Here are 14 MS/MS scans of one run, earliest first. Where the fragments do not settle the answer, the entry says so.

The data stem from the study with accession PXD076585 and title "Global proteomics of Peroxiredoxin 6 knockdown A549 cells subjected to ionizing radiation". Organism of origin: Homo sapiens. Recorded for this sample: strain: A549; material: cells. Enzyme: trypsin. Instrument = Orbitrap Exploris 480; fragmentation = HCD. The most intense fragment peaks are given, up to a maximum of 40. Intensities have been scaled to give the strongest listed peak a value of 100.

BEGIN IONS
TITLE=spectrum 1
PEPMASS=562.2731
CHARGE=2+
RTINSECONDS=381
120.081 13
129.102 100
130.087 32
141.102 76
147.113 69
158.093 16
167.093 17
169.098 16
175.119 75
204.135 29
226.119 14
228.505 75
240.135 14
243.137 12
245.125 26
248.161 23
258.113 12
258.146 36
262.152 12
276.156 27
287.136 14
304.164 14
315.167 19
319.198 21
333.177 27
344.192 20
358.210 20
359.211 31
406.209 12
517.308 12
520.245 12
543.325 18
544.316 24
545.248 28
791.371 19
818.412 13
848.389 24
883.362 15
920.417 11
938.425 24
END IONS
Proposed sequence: K[+57.0215]GYNVNDEK
Conf.: 0.45
Other possibilities: [+57.0215]-KGYNVNDEK, 0.30
These differ only in where the modification sits.
Assigned peaks under the best match: y1-H2O = 129.102, y1-NH3 = 130.087, y1 = 147.113, b2-NH3 = 226.119, y2-H2O = 258.146, y2 = 276.156, b3 = 406.209, b4 = 520.245, b7 = 848.389, y8-H2O = 920.417, y8 = 938.425

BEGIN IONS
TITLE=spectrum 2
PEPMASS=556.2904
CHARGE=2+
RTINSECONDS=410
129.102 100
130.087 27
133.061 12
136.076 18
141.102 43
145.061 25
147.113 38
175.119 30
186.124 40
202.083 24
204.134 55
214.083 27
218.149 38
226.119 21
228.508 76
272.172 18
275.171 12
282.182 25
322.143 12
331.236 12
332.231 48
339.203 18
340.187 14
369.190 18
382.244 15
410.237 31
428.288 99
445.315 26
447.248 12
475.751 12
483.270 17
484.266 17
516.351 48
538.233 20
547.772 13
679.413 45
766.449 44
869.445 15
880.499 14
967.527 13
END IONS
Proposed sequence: GSSNSYAIK[+57.0215]K
Conf.: 0.75
Assigned peaks: y1-H2O = 129.102, y1-NH3 = 130.087, imm Y = 136.076, b2 = 145.061, y1 = 147.113, internal SN = 202.083, b3-H2O = 214.083, internal SYA = 322.143, y2 = 332.231, y3-NH3 = 428.288, y3 = 445.315, y8-NH3²⁺ = 475.751, y8²⁺ = 484.266, y4 = 516.351, y5 = 679.413, y6 = 766.449, y7 = 880.499, y8 = 967.527

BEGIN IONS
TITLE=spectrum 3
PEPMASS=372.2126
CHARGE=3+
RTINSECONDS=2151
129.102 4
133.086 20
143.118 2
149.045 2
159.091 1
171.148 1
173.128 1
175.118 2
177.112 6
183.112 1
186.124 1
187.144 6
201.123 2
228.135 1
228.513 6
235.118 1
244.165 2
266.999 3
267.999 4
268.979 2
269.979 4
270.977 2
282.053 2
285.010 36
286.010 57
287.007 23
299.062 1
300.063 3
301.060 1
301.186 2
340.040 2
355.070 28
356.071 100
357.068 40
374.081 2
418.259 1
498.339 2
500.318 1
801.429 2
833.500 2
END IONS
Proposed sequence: VTLDWAK[+57.0215]PK
Conf.: 0.35
Assigned peaks: y1-H2O = 129.102, imm W = 159.091, a2 = 173.128, b2-H2O = 183.112, b2 = 201.123, y2 = 244.165, y4 = 500.318, y6 = 801.429

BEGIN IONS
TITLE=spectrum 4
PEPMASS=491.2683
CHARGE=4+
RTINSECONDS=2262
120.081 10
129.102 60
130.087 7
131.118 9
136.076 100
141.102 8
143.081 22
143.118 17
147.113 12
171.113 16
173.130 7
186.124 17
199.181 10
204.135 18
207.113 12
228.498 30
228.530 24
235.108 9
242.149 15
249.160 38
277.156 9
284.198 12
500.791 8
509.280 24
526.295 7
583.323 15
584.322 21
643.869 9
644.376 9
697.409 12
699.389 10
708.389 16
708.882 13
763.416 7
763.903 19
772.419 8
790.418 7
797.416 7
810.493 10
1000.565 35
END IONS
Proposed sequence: AAYLQETGKPLDETLK[+57.0215]K
Conf.: 0.20
Other possibilities: AAYLQETGKPLD[+57.0215]ETLKK, 0.10; AAYLQETGKPLDE[+57.0215]TLKK, 0.10
These differ only in where the modification sits.
Assigned peaks under the best match: y1-H2O = 129.102, y1-NH3 = 130.087, imm Y = 136.076, b2 = 143.081, y1 = 147.113, y8²⁺ = 500.791, y11²⁺ = 643.869, y11²⁺ 13C = 644.376, y12-H2O²⁺ = 699.389, y12²⁺ = 708.389, y13-H2O²⁺ = 763.416, y13-NH3²⁺ = 763.903, y13²⁺ = 772.419, y8 = 1000.565

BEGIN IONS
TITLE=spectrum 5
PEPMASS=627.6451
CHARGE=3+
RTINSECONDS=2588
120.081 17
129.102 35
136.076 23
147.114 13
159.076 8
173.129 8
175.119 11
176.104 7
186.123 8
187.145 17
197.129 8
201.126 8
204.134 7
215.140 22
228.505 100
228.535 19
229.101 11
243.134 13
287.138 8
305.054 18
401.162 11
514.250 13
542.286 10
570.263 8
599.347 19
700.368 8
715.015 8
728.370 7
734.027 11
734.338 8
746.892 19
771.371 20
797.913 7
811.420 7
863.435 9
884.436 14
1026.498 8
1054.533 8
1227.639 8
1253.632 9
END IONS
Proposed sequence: TGQPMINLYTD[+57.0215]RETGK
Conf.: 0.20
Other possibilities: TGQPMINLYTDRE[+57.0215]TGK, 0.20
These differ only in where the modification sits.
Assigned peaks under the best match: y1-H2O = 129.102, imm Y = 136.076, y1 = 147.114, b2 = 159.076, y2 = 204.134, b3 = 287.138, y13²⁺ = 797.913, y7 = 863.435, y8 = 1026.498, y10 = 1253.632

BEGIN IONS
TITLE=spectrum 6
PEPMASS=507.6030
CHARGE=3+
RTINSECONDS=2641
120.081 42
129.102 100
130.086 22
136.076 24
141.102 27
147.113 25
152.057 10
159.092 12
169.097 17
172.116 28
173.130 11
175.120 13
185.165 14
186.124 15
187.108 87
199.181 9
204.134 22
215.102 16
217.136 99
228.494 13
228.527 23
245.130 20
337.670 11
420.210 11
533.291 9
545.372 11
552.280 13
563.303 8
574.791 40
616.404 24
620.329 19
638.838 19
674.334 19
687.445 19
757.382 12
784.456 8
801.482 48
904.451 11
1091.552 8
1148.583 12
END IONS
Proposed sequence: MIKPFFHSLSE[+57.0215]K
Conf.: 0.65
Other possibilities: MIKPFFHSLSEK[+57.0215], 0.05
These differ only in where the modification sits.
Assigned peaks under the best match: imm F = 120.081, y1-H2O = 129.102, y1-NH3 = 130.086, y1 = 147.113, a2 = 217.136, b2 = 245.130, y3 = 420.210, y4 = 533.291, y9²⁺ = 574.791, y5 = 620.329, y10²⁺ = 638.838, y6 = 757.382, y7 = 904.451, y9 = 1148.583

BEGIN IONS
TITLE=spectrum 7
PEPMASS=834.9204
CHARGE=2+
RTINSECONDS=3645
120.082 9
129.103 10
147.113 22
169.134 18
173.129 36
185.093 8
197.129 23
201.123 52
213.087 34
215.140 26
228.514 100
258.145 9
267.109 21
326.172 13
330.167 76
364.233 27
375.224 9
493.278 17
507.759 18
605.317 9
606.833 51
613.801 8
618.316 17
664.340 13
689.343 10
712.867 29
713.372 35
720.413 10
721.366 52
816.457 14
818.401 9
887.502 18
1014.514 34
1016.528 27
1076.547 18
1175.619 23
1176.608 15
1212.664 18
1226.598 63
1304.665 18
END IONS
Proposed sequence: TVEIPDPVEAGE[+57.0215]EVK
Conf.: 0.70
Assigned peaks: y1-H2O = 129.103, y1 = 147.113, a2 = 173.129, b2 = 201.123, internal IPD = 326.172, b3 = 330.167, y3 = 375.224, y9²⁺ = 507.759, y11²⁺ = 613.801, y5 = 618.316, y6 = 689.343, y7 = 818.401, y9 = 1014.514, y11 = 1226.598

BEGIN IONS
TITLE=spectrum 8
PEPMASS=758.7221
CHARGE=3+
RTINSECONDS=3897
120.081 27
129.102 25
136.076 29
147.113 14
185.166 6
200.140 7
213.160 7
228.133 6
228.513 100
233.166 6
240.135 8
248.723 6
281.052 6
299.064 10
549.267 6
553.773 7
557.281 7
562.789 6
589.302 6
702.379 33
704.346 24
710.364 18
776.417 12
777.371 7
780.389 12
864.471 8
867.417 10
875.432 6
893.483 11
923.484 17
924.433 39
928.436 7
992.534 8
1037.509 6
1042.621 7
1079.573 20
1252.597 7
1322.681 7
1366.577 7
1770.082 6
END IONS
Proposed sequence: RANNTFYGLSAGVFTK[+57.0215]DIDK
Conf.: 0.40
Other possibilities: RANNTFYGLSAGVFTKD[+57.0215]IDK, 0.15; RANNTFYGLSAGVFTKDID[+57.0215]K, 0.15
These differ only in where the modification sits.
Assigned peaks under the best match: imm F = 120.081, y1-H2O = 129.102, imm Y = 136.076, y1 = 147.113, internal AGV = 228.133, internal FTK[+57.0215]D = 549.267, b10-H2O²⁺ = 553.773, b5 = 557.281, b6 = 704.346, y6 = 776.417, b7 = 867.417, y7 = 923.484, b8 = 924.433, b9 = 1037.509, y9 = 1079.573, b12 = 1252.597

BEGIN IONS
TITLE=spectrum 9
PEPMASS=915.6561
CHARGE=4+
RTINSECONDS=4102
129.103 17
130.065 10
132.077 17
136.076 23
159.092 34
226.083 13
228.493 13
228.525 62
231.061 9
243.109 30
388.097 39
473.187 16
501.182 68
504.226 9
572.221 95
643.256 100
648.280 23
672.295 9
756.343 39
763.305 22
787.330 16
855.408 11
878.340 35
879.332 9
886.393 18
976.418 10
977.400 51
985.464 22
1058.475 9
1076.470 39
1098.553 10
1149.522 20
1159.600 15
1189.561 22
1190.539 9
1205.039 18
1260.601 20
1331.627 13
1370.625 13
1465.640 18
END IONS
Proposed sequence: NQSQGYNQWQQGQFWGQKPWSQHYHQGYY with an M+1 precursor
Conf.: 0.20
Other possibilities: NQSQGYNQWQQGQ[+0.9840]FWGQKPWSQHYHQGYY, 0.15; NQSQGYNQWQQGQFWGQ[+0.9840]KPWSQHYHQGYY, 0.10
Assigned peaks under the best match: imm Y = 136.076, imm W = 159.092, b2-NH3 = 226.083, b2 = 243.109, y11 = 1465.640

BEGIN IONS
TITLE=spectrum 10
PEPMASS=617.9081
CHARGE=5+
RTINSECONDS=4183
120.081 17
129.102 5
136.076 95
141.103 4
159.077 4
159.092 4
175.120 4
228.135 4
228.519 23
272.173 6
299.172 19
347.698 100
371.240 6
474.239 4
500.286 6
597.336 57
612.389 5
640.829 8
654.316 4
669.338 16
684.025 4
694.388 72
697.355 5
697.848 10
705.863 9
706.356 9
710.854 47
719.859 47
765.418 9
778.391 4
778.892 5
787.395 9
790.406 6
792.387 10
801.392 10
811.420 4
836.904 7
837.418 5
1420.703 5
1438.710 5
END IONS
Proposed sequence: HQC[+57.0215]VKLNDGHFM[+15.9949]PVLGFGTYAPPEVPR with an M+3 precursor
Conf.: 0.75
Other possibilities: QHC[+57.0215]VKLNDGHFM[+15.9949]PVLGFGTYAPPEVPR with an M+3 precursor, 0.05
The peaks leave doubt about the order of one residue pair.
Assigned peaks under the best match: imm F = 120.081, imm Y = 136.076, internal GT = 159.077, y1 = 175.120, internal LN = 228.135, y2 = 272.173, y5²⁺ = 299.172, y6²⁺ = 347.698, y3 = 371.240, y4 = 500.286, y5 = 597.336, y6 = 694.388

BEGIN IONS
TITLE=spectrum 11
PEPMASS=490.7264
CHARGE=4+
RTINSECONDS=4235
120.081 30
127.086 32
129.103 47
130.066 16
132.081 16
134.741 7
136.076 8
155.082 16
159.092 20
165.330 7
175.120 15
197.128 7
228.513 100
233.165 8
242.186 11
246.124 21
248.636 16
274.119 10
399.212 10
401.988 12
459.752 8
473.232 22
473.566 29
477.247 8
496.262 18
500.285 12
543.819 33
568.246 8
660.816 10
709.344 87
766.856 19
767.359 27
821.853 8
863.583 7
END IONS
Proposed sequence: GPSWDPFRD[+57.0215]WYPHSR
Conf.: 0.70
Assigned peaks: imm F = 120.081, a2 = 127.086, imm Y = 136.076, b2 = 155.082, imm W = 159.092, y1 = 175.120, internal SW-CO = 246.124, y4²⁺ = 248.636, internal SW = 274.119, y3 = 399.212, y10³⁺ = 473.232, y10³⁺ 13C = 473.566, y4 = 496.262, y9²⁺ = 660.816, y10²⁺ = 709.344, y11²⁺ = 766.856, y11²⁺ 13C = 767.359

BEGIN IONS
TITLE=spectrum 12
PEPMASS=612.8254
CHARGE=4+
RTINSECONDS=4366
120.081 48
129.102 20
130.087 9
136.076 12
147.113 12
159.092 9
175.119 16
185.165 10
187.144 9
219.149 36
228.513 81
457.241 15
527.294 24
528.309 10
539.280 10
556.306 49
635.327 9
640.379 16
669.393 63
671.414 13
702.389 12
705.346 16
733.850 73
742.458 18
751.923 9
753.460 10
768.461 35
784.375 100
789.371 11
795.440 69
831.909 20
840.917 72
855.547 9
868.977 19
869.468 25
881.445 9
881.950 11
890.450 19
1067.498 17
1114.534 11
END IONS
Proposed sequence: KGD[+57.0215]VVIVLTGWRPGSGFTNTMR
Conf.: 0.30
Other possibilities: K[+57.0215]GDVVIVLTGWRPGSGFTNTMR, 0.05
These differ only in where the modification sits.
Assigned peaks under the best match: imm F = 120.081, imm W = 159.092, y1 = 175.119, b4 = 457.241, b5-NH3 = 539.280, b5 = 556.306, b6 = 669.393, y12²⁺ = 705.346, y13²⁺ = 733.850, b7 = 768.461, y14²⁺ = 784.375, y15-H2O²⁺ = 831.909, y15²⁺ = 840.917, y16-H2O²⁺ = 881.445, y16-H2O²⁺ 13C = 881.950, y16²⁺ = 890.450, y10 = 1067.498

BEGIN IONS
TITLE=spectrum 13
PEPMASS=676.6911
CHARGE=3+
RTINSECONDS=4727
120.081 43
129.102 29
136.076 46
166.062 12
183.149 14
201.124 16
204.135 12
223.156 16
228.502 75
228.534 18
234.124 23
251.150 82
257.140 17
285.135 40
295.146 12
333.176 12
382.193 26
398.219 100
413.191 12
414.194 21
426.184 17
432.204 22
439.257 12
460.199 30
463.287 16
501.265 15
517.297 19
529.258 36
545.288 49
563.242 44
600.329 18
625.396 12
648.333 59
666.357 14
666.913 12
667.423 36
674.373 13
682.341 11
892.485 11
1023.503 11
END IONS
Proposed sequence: QHFPATPLLDYALEVEK[+57.0215]
Conf.: 0.20
Other possibilities: QHFPATPLLDYALEVE[+57.0215]K, 0.20
These differ only in where the modification sits.
Assigned peaks under the best match: imm F = 120.081, imm Y = 136.076, y1 = 204.135, y2 = 333.176, b3 = 413.191, y5 = 674.373, b6 = 682.341, b8 = 892.485, y8 = 1023.503

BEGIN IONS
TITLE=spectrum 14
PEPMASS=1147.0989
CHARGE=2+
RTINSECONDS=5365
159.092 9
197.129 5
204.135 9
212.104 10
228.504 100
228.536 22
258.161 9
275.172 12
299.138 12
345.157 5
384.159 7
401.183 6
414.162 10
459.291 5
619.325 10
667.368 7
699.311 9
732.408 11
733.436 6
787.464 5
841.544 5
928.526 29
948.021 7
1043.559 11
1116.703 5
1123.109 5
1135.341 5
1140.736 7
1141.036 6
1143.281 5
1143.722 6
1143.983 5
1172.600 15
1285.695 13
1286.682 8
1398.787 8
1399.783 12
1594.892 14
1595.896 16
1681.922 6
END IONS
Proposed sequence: none found